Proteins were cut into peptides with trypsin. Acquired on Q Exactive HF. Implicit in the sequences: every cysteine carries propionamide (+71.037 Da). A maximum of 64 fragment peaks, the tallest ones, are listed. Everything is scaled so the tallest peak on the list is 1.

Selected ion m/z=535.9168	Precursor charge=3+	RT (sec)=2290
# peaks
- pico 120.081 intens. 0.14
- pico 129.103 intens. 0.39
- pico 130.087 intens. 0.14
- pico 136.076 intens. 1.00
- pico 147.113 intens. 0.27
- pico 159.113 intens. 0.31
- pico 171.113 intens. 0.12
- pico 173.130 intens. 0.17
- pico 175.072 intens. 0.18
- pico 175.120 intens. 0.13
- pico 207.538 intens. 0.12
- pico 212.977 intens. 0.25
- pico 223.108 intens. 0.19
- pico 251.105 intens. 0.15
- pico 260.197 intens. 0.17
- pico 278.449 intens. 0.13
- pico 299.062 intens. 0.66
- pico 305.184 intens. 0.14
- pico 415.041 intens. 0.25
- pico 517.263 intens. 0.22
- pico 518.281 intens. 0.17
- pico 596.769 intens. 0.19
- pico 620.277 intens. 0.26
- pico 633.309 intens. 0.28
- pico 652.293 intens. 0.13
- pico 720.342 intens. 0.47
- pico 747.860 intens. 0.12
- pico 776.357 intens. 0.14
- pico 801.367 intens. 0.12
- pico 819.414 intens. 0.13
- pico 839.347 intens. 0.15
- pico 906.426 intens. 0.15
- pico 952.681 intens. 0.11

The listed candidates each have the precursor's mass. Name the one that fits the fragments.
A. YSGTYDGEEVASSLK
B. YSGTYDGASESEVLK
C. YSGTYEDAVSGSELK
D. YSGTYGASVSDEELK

D

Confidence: 0.90
Fragment matches:
ion	m/z
y1-18	129.103
y1-17	130.087
immonium Y	136.076
y1	147.113
a2	223.108
b2	251.105
y2	260.197
y4	518.281
y5	633.309
y6	720.342
y7	819.414